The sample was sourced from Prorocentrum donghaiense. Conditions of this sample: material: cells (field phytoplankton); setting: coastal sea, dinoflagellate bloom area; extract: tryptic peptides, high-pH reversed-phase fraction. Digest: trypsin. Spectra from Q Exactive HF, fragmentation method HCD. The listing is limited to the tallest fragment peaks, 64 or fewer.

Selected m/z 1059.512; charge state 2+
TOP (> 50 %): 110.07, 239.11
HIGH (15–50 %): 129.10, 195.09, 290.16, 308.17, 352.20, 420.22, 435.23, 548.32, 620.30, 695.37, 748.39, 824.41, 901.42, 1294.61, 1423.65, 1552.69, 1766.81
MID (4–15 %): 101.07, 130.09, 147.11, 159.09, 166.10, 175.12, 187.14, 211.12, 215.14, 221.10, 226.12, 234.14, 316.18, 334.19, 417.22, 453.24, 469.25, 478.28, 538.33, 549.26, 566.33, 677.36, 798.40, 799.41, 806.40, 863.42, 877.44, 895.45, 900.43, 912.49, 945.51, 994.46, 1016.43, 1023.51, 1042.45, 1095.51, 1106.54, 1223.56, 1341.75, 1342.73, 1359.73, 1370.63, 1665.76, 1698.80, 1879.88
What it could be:
#1 HTITLEEAQTMDKAEWSK (near certain)
Chemical formula: C91H144N24O32S
Backbone bonds with an ion: 16 of 17
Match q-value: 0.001
Neutral mass: 2117.009 Da
Order not shown by the fragments: H1-T2
Ions assigned: 101.07 -> immonium Q, 110.07 -> immonium H, 129.10 -> y1-H2O+, 130.09 -> y1-NH3+, 147.11 -> y1+, 159.09 -> immonium W, 187.14 -> internal-TI-CO, 211.12 -> a2+, 215.14 -> internal-TI, 221.10 -> b2-H2O+, 234.14 -> y2+, 239.11 -> b2+, 334.19 -> b3-H2O+, 352.20 -> b3+, 420.22 -> y3+, 435.23 -> b4-H2O+, 453.24 -> b4+, 538.33 -> a5+, 548.32 -> b5-H2O+, 549.26 -> y4+, 566.33 -> b5+, 620.30 -> y5+, 677.36 -> b6-H2O+, 695.37 -> b6+, 748.39 -> y6+, 806.40 -> b7-H2O+, 824.41 -> b7+, 863.42 -> y7+, 877.44 -> b8-H2O+, 895.45 -> b8+, 994.46 -> y8+, 1023.51 -> b9+, 1095.51 -> y9+, 1106.54 -> b10-H2O+, 1223.56 -> y10+, 1294.61 -> y11+, 1370.63 -> b12+, 1423.65 -> y12+, 1552.69 -> y13+, 1665.76 -> y14+, 1698.80 -> b15+, 1766.81 -> y15+, 1879.88 -> y16+